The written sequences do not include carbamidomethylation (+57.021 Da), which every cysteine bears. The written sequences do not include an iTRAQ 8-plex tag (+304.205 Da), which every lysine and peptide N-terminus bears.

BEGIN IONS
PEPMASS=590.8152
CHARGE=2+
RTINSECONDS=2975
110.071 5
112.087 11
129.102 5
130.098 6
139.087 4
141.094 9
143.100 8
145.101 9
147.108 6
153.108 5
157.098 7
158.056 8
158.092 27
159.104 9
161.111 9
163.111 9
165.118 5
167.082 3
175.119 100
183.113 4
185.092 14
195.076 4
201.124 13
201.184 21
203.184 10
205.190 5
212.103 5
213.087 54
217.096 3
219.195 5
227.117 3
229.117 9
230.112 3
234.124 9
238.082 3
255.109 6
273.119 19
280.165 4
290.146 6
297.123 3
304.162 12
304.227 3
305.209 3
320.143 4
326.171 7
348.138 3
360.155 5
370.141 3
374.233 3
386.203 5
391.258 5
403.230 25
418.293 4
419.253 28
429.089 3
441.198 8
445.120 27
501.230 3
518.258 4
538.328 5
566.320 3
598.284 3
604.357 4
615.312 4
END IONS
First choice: NFPDLDR
How sure: 0.99
Explained intensity: 43% | Bonds covered: 6 of 6 | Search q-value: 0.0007 | Protein: Carboxypeptidase E (Cpe, P15087) | Position in protein: 190-196 | Order not shown by the fragments: none
Annotated peaks: 112.087: R-NH3 immonium; 158.092: y(1)-NH3+; 175.119: y(1)+; 273.119: y(2)-NH3+; 290.146: y(2)+; 305.209: whole tag; 326.171: internal-PDL; 360.155: internal-FPD; 386.203: y(3)-NH3+; 391.258: a(1)+; 403.230: y(3)+; 419.253: b(1)+; 441.198: internal-PDLD; 501.230: y(4)-NH3+; 518.258: y(4)+; 538.328: a(2)+; 566.320: b(2)+; 598.284: y(5)-NH3+; 615.312: y(5)+

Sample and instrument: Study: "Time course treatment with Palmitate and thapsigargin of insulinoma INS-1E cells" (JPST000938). Taxonomy: Rattus rattus. Conditions of this sample: material: INS-1E insulinoma cells; strain: INS-1E. Enzymatic digestion was performed using trypsin. Fragmentation: HCD; instrument: LTQ Orbitrap Velos.